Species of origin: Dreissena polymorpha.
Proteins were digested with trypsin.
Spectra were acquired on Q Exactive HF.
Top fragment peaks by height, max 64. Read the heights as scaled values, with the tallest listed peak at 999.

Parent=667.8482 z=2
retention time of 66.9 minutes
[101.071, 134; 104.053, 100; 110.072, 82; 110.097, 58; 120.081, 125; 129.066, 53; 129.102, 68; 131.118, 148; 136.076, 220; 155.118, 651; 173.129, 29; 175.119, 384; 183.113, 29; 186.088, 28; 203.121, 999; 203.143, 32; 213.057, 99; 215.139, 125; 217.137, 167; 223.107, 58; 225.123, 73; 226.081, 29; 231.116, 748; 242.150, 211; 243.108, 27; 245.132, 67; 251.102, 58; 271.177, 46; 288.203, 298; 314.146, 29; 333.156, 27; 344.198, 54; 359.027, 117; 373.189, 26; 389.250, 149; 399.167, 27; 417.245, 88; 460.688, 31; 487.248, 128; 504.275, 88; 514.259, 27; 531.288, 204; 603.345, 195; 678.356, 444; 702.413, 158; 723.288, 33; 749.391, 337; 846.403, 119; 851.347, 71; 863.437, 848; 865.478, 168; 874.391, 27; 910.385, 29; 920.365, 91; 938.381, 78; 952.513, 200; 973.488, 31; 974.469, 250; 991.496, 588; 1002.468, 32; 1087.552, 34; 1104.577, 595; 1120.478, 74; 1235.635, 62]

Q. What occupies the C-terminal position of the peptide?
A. It is arginine (R).

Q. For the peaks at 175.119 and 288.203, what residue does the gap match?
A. The separation is 113.084, consistent with leucine or isoleucine (L/I) at residue mass 113.084.

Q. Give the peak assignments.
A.
Imm-Q: 101.071
Imm-M: 104.053
Imm-F: 120.081
y(1): 175.119
NA internal: 186.088
a(2): 203.121
ML-CO internal: 217.137
b(2): 231.116
LQ internal: 242.150
QN internal: 243.108
ML internal: 245.132
y(2)-NH3: 271.177
y(2): 288.203
QNA internal: 314.146
NAF internal: 333.156
b(3): 344.198
MLQ internal: 373.189
y(3): 417.245
y(8)-H2O++: 487.248
y(4)-NH3: 514.259
y(4): 531.288
y(5): 678.356
y(6): 749.391
y(7)-NH3: 846.403
y(7): 863.437
y(8)-H2O: 973.488
y(8)-NH3: 974.469
y(8): 991.496
y(9)-NH3: 1087.552
y(9): 1104.577

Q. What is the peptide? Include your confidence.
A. VMLQNAFNEIR, probability 0.99

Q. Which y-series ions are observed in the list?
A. y1, y2, y3, y4, y5, y6, y7, y8 and y9.